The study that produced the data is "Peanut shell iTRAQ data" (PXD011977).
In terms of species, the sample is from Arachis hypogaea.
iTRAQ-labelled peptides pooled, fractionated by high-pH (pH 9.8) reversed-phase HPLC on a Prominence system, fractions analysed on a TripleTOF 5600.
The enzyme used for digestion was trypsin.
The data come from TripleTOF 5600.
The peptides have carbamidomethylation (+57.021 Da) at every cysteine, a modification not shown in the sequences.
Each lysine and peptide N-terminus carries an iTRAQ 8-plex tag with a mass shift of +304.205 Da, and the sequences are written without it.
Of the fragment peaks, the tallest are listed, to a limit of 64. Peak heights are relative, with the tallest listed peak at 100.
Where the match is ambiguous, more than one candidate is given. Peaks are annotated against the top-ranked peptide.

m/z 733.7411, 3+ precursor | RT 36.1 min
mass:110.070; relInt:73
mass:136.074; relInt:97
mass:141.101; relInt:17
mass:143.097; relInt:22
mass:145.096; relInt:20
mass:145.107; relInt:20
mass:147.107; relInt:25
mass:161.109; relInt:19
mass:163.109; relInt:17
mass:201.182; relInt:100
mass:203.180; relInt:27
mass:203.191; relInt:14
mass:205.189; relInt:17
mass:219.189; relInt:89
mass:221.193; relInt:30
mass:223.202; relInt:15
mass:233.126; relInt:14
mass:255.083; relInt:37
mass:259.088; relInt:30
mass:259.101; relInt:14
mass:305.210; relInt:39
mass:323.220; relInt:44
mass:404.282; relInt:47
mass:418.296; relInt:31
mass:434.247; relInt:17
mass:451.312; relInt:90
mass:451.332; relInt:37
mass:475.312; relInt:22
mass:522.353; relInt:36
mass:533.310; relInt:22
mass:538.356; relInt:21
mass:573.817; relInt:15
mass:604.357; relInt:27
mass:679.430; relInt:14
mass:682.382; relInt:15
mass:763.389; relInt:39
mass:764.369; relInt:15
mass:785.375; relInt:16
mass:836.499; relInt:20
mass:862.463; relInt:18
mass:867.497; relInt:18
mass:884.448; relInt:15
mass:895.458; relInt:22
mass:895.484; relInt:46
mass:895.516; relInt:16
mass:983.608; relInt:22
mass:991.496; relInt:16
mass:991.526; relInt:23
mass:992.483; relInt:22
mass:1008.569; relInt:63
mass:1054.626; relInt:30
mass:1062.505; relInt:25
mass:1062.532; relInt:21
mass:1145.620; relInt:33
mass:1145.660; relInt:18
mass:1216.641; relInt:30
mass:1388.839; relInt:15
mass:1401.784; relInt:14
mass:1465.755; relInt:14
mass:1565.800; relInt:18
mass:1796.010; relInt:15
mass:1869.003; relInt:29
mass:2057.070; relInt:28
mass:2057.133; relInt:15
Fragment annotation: 451.31 (y1), 522.35 (y2), 836.50 (y5), 1054.63 (y7), 404.28 (b1), 475.31 (b2), 604.36 (b3), 895.48 (b5), 1008.57 (b6), 1145.62 (b7), 1216.64 (b8), 682.38 (b9++), 991.53 (b6-NH3), 110.07 (Imm-H), 136.07 (Imm-Y), 305.21 (tag ion)
Proposed peptides:
#1 VAEQYIHAFSNIAK (99%)
Precursor mass error: -13.4 ppm
Explained intensity: 37%
Cleavages seen: 10 of 13
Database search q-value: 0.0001
Neutral mass: 2198.201 Da
Stretches of unproven order: Q4-Y5, S10-I12